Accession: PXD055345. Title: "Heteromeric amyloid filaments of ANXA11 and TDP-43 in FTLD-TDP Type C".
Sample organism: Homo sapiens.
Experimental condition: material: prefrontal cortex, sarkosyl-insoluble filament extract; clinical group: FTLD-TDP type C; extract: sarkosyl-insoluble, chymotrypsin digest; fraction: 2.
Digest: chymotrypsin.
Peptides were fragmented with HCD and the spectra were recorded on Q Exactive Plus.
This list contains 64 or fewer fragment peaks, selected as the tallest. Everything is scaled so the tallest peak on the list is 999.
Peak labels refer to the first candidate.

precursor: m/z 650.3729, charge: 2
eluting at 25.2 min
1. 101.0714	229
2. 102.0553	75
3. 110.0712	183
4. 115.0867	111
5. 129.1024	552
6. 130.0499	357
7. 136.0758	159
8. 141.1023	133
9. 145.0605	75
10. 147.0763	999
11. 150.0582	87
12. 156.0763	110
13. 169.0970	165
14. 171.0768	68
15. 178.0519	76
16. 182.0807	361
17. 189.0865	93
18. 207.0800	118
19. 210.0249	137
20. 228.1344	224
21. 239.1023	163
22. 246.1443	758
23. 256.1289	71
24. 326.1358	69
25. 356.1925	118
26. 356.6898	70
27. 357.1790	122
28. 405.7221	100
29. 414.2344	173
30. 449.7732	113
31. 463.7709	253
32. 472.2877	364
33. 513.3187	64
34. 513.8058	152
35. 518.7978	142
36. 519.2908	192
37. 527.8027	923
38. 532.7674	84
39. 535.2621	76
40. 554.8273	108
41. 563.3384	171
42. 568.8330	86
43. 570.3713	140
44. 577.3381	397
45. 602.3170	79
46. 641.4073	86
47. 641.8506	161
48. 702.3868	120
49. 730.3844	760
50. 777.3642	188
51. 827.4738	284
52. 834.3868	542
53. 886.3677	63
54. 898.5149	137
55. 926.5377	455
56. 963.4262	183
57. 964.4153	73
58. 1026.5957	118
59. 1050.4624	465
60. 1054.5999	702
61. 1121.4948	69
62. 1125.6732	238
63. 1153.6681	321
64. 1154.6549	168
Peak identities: y1 (147.0763), b10++ (527.8027), y2 (246.1443), b10 (1054.5999), b9 (926.5377), b11++ (577.3381), y1-NH3 (130.0499), b11 (1153.6681), b8 (827.4738), b9++ (463.7709), a11 (1125.6732), imm(Q) (101.0714), y2-H2O (228.1344), b10-NH3++ (519.2908), b10-H2O++ (518.7978), b5 (570.3713), y3-NH3 (357.1790), y3-H2O (356.1925), b8-NH3++ (405.7221), b6 (641.4073), y5 (602.3170), imm(E) (102.0553)
Plausible peptides: {"KSRVVAGEVQVQ": 0.99}
Mods: none | Calculated mass: 1298.7306 Da | Bond coverage: 7 of 11 | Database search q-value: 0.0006 | Protein: Immunoglobulin superfamily member 8 (IGSF8, Q969P0) | Location: 92-103 | Order not shown by the fragments: K1-V5